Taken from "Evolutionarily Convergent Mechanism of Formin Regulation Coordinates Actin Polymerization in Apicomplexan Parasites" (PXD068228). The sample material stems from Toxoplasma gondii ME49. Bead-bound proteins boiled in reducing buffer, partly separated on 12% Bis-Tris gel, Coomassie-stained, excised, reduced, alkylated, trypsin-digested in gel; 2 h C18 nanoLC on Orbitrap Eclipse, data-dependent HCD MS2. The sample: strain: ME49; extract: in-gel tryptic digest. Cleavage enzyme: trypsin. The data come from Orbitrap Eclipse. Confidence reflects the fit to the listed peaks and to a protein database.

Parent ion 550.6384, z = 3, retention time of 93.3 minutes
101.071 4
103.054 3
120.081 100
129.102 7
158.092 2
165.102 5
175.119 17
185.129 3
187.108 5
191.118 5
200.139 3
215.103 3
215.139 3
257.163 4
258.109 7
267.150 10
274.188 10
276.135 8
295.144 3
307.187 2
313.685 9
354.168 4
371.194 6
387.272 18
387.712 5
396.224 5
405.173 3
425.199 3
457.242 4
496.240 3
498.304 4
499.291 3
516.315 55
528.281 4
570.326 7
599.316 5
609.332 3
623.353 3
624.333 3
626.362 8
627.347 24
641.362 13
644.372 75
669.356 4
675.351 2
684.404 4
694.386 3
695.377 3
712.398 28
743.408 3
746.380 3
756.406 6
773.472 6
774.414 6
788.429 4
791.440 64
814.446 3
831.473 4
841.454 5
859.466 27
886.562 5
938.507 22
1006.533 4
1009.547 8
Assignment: AKQELAAFFQELVR
Match confidence: firm, 98%
Modifications: none
Monoisotopic mass: 1648.8937 Da
Mass error: -0.2 ppm
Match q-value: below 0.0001
Organism: Toxoplasma gondii
Assignments: 101.071 -> imm(Q), 120.081 -> imm(F), 158.092 -> y1-NH3, 175.119 -> y1, 185.129 -> LA internal, 200.139 -> b2, 257.163 -> y2-NH3, 258.109 -> QE internal, 267.150 -> FF-CO internal, 274.188 -> y2, 276.135 -> FQ internal, 295.144 -> FF internal, 313.685 -> y5-H2O 2+, 371.194 -> QEL internal, 387.272 -> y3, 387.712 -> y6-NH3 2+, 396.224 -> y6 2+, 457.242 -> b4, 498.304 -> y4-H2O, 499.291 -> y4-NH3, 516.315 -> y4, 570.326 -> b5, 623.353 -> b6-H2O, 624.333 -> b6-NH3, 626.362 -> y5-H2O, 627.347 -> y5-NH3, 641.362 -> b6, 644.372 -> y5, 684.404 -> a7, 694.386 -> b7-H2O, 695.377 -> b7-NH3, 712.398 -> b7, 774.414 -> y6-NH3, 791.440 -> y6, 831.473 -> a8, 841.454 -> b8-H2O, 859.466 -> b8, 938.507 -> y7, 1006.533 -> b9, 1009.547 -> y8